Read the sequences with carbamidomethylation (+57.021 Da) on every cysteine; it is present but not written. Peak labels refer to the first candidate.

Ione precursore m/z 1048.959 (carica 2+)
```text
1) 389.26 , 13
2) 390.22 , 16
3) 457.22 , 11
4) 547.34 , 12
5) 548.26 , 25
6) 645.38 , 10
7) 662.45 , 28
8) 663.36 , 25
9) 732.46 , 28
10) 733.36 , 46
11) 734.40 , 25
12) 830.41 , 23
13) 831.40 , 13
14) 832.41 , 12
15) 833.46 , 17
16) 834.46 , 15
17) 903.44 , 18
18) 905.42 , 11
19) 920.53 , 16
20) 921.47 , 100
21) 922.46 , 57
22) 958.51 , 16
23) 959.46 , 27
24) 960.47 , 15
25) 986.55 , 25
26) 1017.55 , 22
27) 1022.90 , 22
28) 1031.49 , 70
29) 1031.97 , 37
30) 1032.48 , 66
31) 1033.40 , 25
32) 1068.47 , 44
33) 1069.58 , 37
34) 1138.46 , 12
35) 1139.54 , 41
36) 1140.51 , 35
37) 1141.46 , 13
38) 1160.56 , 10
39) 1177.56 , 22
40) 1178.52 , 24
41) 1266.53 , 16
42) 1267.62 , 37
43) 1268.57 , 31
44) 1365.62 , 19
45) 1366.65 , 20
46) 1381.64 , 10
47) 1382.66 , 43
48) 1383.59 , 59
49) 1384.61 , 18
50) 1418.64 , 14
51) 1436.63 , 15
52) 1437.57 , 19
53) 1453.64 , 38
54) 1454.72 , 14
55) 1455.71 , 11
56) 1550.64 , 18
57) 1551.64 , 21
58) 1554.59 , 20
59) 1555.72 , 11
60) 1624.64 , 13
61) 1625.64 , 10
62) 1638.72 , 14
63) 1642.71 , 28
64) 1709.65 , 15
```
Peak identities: 389.26 [y3 +NQK], 547.34 [y5 +SA], 662.45 [y6 +N(deam)], 733.36 [y7 +A], 834.46 [y8 +T], 921.47 [y9 +S], 1068.47 [y10 +M(ox)], 1139.54 [y11 +A], 1267.62 [y12 +Q], 1382.66 [y13 +D], 1453.64 [y14 +A], 1554.59 [y15 +T], 830.41 [b9], 958.51 [b10 +Q], 1550.64 [b16], 645.38 [y6-NH3], 903.44 [y9-H2O], 1365.62 [y13-NH3], 1436.63 [y14-NH3], 1418.64 [b15-NH3], 734.40 [y7 isotope], 831.40 [b9 isotope], 922.46 [y9 isotope], 1069.58 [y10 isotope], 1140.51 [y11 isotope], 1268.57 [y12 isotope], 1454.72 [y14 isotope], 1555.72 [y15 isotope]
Assignment: ANAAQSTADQAM(ox)STAN(deam)SANQK 0.60 or ANAAQSTADQAM(ox)STANSANQ(deam)K 0.15 or ANAAQSTADQAM(ox)STANSAN(deam)QK 0.15
Precursor neutral mass: 2095.903 Da

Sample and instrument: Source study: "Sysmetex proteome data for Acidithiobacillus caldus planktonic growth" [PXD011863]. Sample from Acidithiobacillus caldus. The sample: material: planktonic cells. The proteins underwent trypsin digestion. Which instrument? LTQ Orbitrap Elite. Low-resolution MS/MS; allow 0.5 m/z on fragment masses.